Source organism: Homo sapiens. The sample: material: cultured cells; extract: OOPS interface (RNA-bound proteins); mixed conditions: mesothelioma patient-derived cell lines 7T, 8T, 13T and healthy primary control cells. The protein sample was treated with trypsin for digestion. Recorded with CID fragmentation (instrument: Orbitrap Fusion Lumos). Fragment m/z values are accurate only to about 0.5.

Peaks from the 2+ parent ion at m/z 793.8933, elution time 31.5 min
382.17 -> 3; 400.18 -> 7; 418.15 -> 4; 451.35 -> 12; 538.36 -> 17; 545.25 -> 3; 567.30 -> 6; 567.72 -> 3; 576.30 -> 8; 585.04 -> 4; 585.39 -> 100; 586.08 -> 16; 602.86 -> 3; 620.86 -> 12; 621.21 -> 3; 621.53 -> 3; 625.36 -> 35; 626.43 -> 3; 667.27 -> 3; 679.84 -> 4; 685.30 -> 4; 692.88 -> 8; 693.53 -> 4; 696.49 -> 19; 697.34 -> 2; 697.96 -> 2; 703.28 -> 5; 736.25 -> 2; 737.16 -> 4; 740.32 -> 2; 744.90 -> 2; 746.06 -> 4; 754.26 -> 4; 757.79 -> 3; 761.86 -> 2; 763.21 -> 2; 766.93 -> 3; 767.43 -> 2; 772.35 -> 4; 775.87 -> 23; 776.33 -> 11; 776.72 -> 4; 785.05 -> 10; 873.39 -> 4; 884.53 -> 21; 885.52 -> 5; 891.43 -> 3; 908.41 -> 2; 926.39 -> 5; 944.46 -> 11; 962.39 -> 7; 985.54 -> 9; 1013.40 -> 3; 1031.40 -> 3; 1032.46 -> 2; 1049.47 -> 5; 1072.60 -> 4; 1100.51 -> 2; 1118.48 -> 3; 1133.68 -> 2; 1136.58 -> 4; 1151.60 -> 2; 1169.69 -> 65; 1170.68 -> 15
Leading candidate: SDGSAPSTSTASSK(tmtpro), 99%
Error: -2.2 ppm
Explained intensity: 74%
Bonds covered: 10 of 13
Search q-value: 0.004
Source protein: RNA-binding protein 15 (RBM15, Q96T37)
Species: Homo sapiens
Measured neutral mass: 1585.772 Da
Fragment matches: 400.18 [b5-H2O], 418.15 [b5], 451.35 [y1], 538.36 [y2], 585.39 [y9(2+)], 620.86 [y10(2+)], 625.36 [y3], 626.43 [y3 13C], 685.30 [b8-H2O], 692.88 [y12(2+)], 696.49 [y4], 697.34 [y4 13C], 703.28 [b8], 772.35 [b9-H2O], 785.05 [prec-H2O(2+)], 873.39 [b10-H2O], 884.53 [y6], 885.52 [y6 13C], 891.43 [b10], 944.46 [b11-H2O], 962.39 [b11], 985.54 [y7], 1031.40 [b12-H2O], 1032.46 [b12-H2O 13C], 1049.47 [b12], 1072.60 [y8], 1118.48 [b13-H2O], 1136.58 [b13], 1151.60 [y9-H2O], 1169.69 [y9], 1170.68 [y9 13C]